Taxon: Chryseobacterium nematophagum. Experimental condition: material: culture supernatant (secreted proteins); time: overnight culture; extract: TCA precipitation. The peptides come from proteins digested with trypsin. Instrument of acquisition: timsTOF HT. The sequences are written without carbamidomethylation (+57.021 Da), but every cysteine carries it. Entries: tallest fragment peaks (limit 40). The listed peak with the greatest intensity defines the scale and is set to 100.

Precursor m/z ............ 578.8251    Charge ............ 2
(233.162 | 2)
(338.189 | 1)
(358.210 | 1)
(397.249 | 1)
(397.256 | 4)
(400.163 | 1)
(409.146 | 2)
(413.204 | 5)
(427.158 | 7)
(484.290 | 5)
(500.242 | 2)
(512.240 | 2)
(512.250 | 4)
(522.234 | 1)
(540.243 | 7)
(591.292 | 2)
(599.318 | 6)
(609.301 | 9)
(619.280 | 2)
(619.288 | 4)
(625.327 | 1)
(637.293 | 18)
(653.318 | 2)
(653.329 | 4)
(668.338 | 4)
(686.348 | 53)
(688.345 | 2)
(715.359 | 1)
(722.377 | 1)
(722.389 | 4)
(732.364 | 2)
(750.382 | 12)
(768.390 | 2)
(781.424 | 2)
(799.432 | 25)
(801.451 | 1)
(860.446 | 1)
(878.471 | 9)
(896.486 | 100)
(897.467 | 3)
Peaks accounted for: {"y3 +HLK": 397.256, "y4 +S": 484.290, "y5 +D": 599.318, "y6 +S": 686.348, "y7 +L": 799.432, "y8 +P": 896.486, "b3 +FIP": 358.210, "y6-H2O": 668.338, "y7-H2O": 781.424, "y8-H2O": 878.471, "a2": 233.162, "int PLSD": 413.204, "int SDSH": 427.158, "int PLSDSH": 637.293}
Matches:
  FIPLSDSHLK | 99%
Elemental formula: C54H85N13O15
Calculated mass: 1155.6288 Da
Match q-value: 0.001